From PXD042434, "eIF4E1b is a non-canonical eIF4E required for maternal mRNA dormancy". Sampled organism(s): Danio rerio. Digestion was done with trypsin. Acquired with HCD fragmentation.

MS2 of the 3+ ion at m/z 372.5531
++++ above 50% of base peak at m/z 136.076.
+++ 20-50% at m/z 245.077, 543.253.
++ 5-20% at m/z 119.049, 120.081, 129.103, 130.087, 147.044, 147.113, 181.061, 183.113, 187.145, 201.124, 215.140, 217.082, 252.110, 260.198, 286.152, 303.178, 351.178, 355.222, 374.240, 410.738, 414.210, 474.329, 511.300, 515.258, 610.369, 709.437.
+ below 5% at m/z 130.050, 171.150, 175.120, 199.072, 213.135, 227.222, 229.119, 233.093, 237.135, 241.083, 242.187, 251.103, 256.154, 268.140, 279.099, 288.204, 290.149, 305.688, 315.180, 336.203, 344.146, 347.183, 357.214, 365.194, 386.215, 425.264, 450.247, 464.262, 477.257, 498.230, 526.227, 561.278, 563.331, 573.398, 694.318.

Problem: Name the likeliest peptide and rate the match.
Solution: REQEVTLLK
Match confidence: firm, 99%
Close rivals: none close

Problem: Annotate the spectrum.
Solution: 129.103 = y1-H2O; 130.087 = y1-NH3; 147.113 = y1; 187.145 = y3^2+; 242.187 = y2-H2O; 260.198 = y2; 268.140 = b2-H2O; 286.152 = b2; 386.215 = a3; 414.210 = b3; 474.329 = y4; 515.258 = a4; 526.227 = b4-NH3; 543.253 = b4; 573.398 = y5
Further peaks fit a co-eluting peptide: YDEVVHNLK, 3+, precursor 372.86. Ions: 279.099 = b2; 374.240 = y3; 511.300 = y4; 610.369 = y5; 709.437 = y6